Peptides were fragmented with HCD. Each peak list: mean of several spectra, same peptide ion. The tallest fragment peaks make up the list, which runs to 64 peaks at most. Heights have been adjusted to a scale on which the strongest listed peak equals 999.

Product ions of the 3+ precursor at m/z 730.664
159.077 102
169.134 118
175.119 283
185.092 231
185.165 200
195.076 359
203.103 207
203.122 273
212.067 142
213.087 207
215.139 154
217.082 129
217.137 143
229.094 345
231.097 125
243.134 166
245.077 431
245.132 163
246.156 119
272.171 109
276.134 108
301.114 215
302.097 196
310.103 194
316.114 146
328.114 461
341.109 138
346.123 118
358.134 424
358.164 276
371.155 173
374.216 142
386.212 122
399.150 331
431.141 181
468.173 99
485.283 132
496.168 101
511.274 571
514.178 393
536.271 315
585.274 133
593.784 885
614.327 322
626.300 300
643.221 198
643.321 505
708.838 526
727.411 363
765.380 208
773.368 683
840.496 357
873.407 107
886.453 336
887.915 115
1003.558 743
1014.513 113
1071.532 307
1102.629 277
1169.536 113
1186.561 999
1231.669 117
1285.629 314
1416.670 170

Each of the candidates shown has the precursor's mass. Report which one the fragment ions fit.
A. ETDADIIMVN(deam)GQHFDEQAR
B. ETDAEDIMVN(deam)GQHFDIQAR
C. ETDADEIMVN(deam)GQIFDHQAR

Answer: C
Matched ions (b and y): 7 for A, 16 for B and 19 for C.

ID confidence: 99%
Peak labels: 175.119 is y(1), 203.103 is a(2), 213.087 is b(2)-H2O, 215.139 is int(EI-CO), 217.082 is int(TD), 217.137 is int(IM-CO), 231.097 is b(2), 243.134 is int(EI), 245.077 is int(DE), 245.132 is int(IM), 246.156 is y(2), 301.114 is int(N(deam)GQ), 302.097 is int(DAD), 316.114 is int(ADE), 328.114 is b(3)-H2O, 346.123 is b(3), 358.164 is int(DEI), 374.216 is y(3), 399.150 is b(4)-H2O, 431.141 is int(DADE), 511.274 is y(4), 514.178 is b(5)-H2O, 536.271 is y(9)++, 585.274 is y(10)-NH3++, 593.784 is y(10)++, 626.300 is y(5), 643.221 is b(6)-H2O, 643.321 is y(11)++, 708.838 is y(12)++, 765.380 is y(13)++, 773.368 is y(6), 886.453 is y(7), 1014.513 is y(8), 1071.532 is y(9), 1169.536 is y(10)-NH3, 1186.561 is y(10), 1285.629 is y(11), 1416.670 is y(12)